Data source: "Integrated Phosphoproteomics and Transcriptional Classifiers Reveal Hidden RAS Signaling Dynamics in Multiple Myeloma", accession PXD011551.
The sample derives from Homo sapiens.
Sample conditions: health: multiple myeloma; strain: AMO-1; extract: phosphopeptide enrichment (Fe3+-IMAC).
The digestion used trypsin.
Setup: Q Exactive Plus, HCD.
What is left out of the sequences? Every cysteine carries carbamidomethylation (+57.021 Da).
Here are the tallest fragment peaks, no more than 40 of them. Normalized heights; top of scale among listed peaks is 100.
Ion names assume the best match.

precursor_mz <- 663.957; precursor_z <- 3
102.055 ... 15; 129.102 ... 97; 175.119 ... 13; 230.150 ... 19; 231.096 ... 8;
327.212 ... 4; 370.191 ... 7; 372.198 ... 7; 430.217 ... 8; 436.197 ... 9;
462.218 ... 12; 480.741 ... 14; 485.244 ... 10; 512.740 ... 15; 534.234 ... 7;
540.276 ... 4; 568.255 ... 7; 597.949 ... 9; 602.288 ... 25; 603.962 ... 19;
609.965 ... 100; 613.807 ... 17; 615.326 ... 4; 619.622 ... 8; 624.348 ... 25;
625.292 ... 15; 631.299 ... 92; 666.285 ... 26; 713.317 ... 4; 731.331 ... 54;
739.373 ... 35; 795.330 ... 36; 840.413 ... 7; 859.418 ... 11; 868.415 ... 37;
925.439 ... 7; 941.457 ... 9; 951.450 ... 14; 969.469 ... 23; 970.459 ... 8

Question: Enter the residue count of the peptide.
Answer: Number of residues: 16.

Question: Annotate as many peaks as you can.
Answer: 175.12 [y1+] | 436.20 [y3+] | 666.29 [y5+] | 795.33 [y6+] | 462.22 [y7++] | 512.74 [y8++] | 327.21 [b3+] | 713.32 [b12++] | 372.20 [y3-CH4SO+] | 602.29 [y5-CH4SO+] | 731.33 [y6-CH4SO+] | 430.22 [y7-CH4SO++] | 480.74 [y8-CH4SO++] | 568.26 [y9-H2O++] | 624.35 [b6-H3PO4+] | 739.37 [b7-H3PO4+] | 370.19 [b7-H3PO4++] | 868.42 [b8-H3PO4+] | 969.47 [b9-H3PO4+] | 613.81 [b11-H3PO4++] | 631.30 [prec-H3PO4+++] | 230.15 [int. TK] | 231.10 [int. ET] | 102.06 [E immonium]

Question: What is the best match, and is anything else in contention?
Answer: RVALS(ph)DDETKETENM(ox)R (99%)

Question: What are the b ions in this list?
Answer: b3 and b12.

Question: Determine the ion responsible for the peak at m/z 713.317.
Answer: m/z 713.317 is labelled b12++, which refers to the first 12 residues (RVALSDDETKET), charge 2+.

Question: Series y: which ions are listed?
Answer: y1, y3, y5, y6, y7 and y8.